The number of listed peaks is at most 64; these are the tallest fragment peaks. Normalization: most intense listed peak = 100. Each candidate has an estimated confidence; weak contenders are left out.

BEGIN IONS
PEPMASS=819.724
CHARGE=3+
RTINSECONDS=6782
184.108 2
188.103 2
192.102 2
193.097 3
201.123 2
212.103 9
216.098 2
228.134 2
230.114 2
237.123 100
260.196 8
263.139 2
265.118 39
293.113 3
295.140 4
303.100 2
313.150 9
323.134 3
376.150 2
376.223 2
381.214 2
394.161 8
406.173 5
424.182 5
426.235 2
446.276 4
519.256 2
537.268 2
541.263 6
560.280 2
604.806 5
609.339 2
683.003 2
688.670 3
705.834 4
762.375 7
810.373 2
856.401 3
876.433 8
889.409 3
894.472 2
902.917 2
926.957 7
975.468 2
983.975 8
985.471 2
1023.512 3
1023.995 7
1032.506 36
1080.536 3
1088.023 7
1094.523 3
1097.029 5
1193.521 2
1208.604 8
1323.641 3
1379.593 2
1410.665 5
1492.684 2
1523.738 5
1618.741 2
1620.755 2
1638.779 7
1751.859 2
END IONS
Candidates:
1. TYEPNTIDLSDQGEREYWLK (prob. 0.99)
Elemental formula: C109H161N27O38; Intensity explained: 84%; Cleavages seen: 14 of 19; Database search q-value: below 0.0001; Stretches of unproven order: T1-Y2, G13-E16, L19-K20
Peak assignments: 184.108 -> int(PN-28), 188.103 -> int(NT-28), 201.123 -> int(LS), 212.103 -> int(PN), 216.098 -> int(NT), 237.123 -> a2, 260.196 -> y2, 265.118 -> b2, 293.113 -> int(YE), 295.140 -> int(PNT-18), 313.150 -> int(PNT), 376.150 -> b3-18, 394.161 -> b3, 426.235 -> int(PNTI), 446.276 -> y3, 541.263 -> int(PNTID), 604.806 -> y9^2+, 609.339 -> y4, 688.670 -> y17^3+, 705.834 -> y11^2+, 762.375 -> y12^2+, 876.433 -> y14^2+, 926.957 -> y15^2+, 975.468 -> y16-17^2+, 983.975 -> y16^2+, 1023.995 -> y17-17^2+, 1032.506 -> y17^2+, 1080.536 -> y8, 1088.023 -> y18-18^2+, 1097.029 -> y18^2+, 1208.604 -> y9, 1323.641 -> y10, 1410.665 -> y11, 1523.738 -> y12, 1620.755 -> y13-18, 1638.779 -> y13, 1751.859 -> y14

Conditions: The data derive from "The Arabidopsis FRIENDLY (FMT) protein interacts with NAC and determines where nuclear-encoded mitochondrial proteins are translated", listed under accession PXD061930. The specimen is from Arabidopsis thaliana. Experimental condition: material: seedlings; time: 8 days growth, 6 h biotin labelling; medium: liquid medium; extract: streptavidin-purified biotinylated proteins, on-bead trypsin digest. Proteolytic enzyme: trypsin. Acquisition was done on Q Exactive Plus.